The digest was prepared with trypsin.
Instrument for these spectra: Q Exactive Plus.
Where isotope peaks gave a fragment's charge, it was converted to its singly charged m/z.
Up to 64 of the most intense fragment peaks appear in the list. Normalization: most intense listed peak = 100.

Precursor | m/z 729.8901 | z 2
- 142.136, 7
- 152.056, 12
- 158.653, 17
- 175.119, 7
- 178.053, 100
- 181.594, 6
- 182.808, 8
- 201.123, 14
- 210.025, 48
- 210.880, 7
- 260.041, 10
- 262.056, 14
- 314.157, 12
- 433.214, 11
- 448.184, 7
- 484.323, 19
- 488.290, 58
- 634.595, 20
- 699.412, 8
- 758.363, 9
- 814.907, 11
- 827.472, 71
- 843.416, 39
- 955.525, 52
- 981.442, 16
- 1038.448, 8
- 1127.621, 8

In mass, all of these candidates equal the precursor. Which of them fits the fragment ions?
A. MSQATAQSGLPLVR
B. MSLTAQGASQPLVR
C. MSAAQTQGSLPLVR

Answer: B (MSLTAQGASQPLVR). Matched b and y ions by option: 2 for A, 7 for B and 2 for C.

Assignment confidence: 99%
Ions assigned:
- 827.47: y8
- 955.53: y9
- 484.32: y4
- 314.16: b3-H2O
- 433.21: b4
- 1127.62: y11
- 699.41: y6
- 175.12: y1